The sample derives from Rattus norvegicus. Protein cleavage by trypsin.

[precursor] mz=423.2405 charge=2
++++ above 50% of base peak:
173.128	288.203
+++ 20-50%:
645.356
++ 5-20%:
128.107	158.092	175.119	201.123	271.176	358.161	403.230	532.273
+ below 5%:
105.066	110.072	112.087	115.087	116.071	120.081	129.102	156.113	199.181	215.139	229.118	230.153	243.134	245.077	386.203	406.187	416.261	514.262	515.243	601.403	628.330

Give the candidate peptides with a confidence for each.
SILEDLR
Assignment confidence: 90%
Lower-ranked matches: none

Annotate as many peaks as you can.
a2 at 173.128, y2 at 288.203, y5 at 645.356, y1 at 175.119, b2 at 201.123, y4 at 532.273, y3 at 403.230, LED internal at 358.161, y1-NH3 at 158.092, y2-NH3 at 271.176, LE-CO internal at 215.139, LE internal at 243.134, imm R-NH3 at 112.087, y3-NH3 at 386.203, DL internal at 229.118, ED internal at 245.077, y5-NH3 at 628.330, y4-H2O at 514.262, y4-NH3 at 515.243

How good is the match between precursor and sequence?
Since the calculated m/z is 423.2400, the error works out to +1.2 ppm.

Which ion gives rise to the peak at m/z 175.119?
The ion at m/z 175.119 is y1, corresponding to the last residue (R), charge 1+.

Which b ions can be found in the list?
b2.